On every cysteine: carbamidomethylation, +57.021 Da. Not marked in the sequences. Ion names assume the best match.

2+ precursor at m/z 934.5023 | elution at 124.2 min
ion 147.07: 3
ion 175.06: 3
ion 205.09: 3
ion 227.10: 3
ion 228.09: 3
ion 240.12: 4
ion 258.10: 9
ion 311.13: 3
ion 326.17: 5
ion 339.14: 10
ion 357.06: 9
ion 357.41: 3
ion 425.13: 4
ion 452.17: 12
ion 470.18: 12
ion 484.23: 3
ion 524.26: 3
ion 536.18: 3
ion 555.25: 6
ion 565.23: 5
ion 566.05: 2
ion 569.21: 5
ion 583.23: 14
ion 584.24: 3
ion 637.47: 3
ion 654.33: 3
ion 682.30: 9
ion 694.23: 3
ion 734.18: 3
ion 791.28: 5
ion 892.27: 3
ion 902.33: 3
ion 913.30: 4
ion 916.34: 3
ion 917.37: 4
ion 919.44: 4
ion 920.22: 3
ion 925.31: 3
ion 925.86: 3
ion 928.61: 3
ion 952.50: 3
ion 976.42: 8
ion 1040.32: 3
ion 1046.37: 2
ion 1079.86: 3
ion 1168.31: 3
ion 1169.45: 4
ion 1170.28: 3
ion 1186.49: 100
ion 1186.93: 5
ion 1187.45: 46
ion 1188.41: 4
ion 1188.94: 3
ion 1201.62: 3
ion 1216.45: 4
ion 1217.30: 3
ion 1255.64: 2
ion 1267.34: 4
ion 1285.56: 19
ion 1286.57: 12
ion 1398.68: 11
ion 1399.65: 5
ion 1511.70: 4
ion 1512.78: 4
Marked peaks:
| m/z | ion |
|---|---|
| 147.07 | y1 |
| 734.18 | y6 |
| 791.28 | y7 |
| 919.44 | y8 |
| 976.42 | y9 |
| 1186.49 | y11 |
| 1285.56 | y12 |
| 1398.68 | y13 |
| 1511.70 | y14 |
| 357.06 | b3 |
| 470.18 | b4 |
| 583.23 | b5 |
| 682.30 | b6 |
| 902.33 | y8-NH3 |
| 1169.45 | y11-NH3 |
| 240.12 | b2-H2O |
| 339.14 | b3-H2O |
| 452.17 | b4-H2O |
| 565.23 | b5-H2O |
| 555.25 | a5 |
| 654.33 | a6 |
| 258.10 | b2 or y2-H2O |
| 584.24 | b5 13C |
| 1170.28 | y11-NH3 13C |
| 1286.57 | y12 13C |
| 1399.65 | y13 13C |
| 1512.78 | y14 13C |
Sequence: EQVLLVPLGQGLGCQEK
Certainty: very strong, 99%
Modifications: only the fixed ones; Molecular formula: C81H138N22O26S; Bonds covered: 9 of 16; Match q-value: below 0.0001; Organism: Mus musculus; Measured neutral mass: 1866.990 Da; Order taken from the database: E1-V3, P7-L8, L12-E16

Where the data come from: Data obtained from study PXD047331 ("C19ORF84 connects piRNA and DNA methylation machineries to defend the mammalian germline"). The material is from Mus musculus. Proteolysis: trypsin. Instrument used: Orbitrap Fusion Lumos. Fragmentation used: HCD. Fragments were measured at unit resolution, so match them within 0.5 m/z.